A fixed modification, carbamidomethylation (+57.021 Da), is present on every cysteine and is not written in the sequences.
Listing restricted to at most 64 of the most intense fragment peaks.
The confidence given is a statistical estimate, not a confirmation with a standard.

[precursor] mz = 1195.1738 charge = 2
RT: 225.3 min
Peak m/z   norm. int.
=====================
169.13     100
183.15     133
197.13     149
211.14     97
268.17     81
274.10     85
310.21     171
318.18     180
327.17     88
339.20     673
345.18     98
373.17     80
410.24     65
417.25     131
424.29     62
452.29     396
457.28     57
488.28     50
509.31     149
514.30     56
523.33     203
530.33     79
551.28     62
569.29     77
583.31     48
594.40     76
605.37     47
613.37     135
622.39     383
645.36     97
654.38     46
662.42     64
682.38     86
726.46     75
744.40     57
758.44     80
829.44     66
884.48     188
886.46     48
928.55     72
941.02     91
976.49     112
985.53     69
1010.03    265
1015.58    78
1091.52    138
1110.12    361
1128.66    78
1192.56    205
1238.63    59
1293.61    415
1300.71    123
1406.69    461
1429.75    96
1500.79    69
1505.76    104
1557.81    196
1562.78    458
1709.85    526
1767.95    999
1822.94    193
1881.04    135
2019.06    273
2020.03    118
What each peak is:
- y3, 318.18
- y4, 417.25
- y5, 530.33
- y6, 645.36
- y7, 758.44
- y9, 928.55
- y10, 1015.58
- y11, 1128.66
- y13, 1300.71
- y14, 1429.75
- y15, 1500.79
- y16, 1557.81
- y18, 1767.95
- y18^2+, 884.48
- y19, 1881.04
- y19^2+, 941.02
- y22^2+, 1110.12
- b3, 268.17
- b5, 509.31
- b6, 622.39
- b6-NH3, 605.37
- a6, 594.40
- int(VPI), 310.21
- int(PIQ), 339.20
- int(GDLS), 373.17
- int(PIQL), 452.29
- int(PIQLPI), 662.42
Putative peptide: AVPIQLPIGAEGDLSGIIDLVGNK
Confidence in the match: very high, 99%
Modifications: none | Error: +2.8 ppm | Residues the ladder does not order: A1-V2, I4-Q5, P7-I8, G12-D13, G16-I17, G22-K24

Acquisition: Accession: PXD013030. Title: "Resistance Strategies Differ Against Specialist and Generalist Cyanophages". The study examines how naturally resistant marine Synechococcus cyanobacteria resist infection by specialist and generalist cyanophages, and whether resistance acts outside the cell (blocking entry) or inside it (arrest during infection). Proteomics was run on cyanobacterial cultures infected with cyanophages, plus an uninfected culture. Sample details: organism: Synechococcus; treatment: cyanophage infection. Protease for the digest: trypsin. The fragmentation method was HCD, and the measurements were made on Q Exactive.